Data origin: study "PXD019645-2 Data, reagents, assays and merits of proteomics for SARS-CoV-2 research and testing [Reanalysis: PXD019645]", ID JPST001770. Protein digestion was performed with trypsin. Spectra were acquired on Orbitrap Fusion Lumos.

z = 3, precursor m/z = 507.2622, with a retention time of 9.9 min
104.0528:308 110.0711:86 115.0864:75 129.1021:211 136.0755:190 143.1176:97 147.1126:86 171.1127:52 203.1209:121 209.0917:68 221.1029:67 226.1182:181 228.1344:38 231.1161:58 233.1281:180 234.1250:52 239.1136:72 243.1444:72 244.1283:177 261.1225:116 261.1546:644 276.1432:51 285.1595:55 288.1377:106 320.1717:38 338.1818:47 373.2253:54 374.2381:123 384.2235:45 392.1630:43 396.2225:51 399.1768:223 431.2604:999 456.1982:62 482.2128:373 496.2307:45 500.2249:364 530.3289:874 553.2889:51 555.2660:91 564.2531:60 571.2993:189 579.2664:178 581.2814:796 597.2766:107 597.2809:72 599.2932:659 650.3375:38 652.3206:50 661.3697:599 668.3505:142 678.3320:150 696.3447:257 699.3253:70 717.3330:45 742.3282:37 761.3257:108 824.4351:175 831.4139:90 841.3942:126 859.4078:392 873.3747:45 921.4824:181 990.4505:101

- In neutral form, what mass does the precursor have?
  By the relation M = (m/z − 1.00728) × 3, M is 1518.765 Da.

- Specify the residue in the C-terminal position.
  Lysine, i.e. K.

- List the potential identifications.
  {"NFHTVPYMVGINK": 0.99}

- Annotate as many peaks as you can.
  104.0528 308 immonium M
110.0711 86 immonium H
115.0864 75 unassigned
129.1021 211 y1-H2O
136.0755 190 immonium Y
143.1176 97 internal GI-CO
147.1126 86 y1
171.1127 52 internal GI
203.1209 121 internal MV-CO
209.0917 68 unassigned
221.1029 67 internal HT-H2O
226.1182 181 unassigned
228.1344 38 internal IN
231.1161 58 internal MV
233.1281 180 internal PY-CO
234.1250 52 a2
239.1136 72 internal HT
243.1444 72 y2-H2O
244.1283 177 y2-NH3
261.1225 116 internal PY
261.1546 644 y2
276.1432 51 unassigned
285.1595 55 unassigned
288.1377 106 internal MVG
320.1717 38 internal HTV-H2O
338.1818 47 internal HTV
373.2253 54 unassigned
374.2381 123 y3
384.2235 45 internal VGIN
392.1630 43 internal PYM
396.2225 51 unassigned
399.1768 223 b3
431.2604 999 y4
456.1982 62 unassigned
482.2128 373 b4-H2O
496.2307 45 unassigned
500.2249 364 b4
530.3289 874 y5
553.2889 51 unassigned
555.2660 91 unassigned
564.2531 60 unassigned
571.2993 189 a5
579.2664 178 unassigned
581.2814 796 b5-H2O
597.2766 107 unassigned
597.2809 72 unassigned
599.2932 659 b5
650.3375 38 unassigned
652.3206 50 unassigned
661.3697 599 y6
668.3505 142 a6
678.3320 150 b6-H2O
696.3447 257 b6
699.3253 70 unassigned
717.3330 45 unassigned
742.3282 37 unassigned
761.3257 108 unassigned
824.4351 175 y7
831.4139 90 a7
841.3942 126 b7-H2O
859.4078 392 b7
873.3747 45 unassigned
921.4824 181 y8
990.4505 101 b8

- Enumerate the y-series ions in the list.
  y1, y2, y3, y4, y5, y6, y7 and y8.

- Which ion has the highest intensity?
  The peak at m/z 431.2604 is assigned to y4, which represents the last 4 residues (GINK), charge 1+.

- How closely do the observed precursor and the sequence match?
  Calculated m/z: 507.2624; error: -0.4 ppm.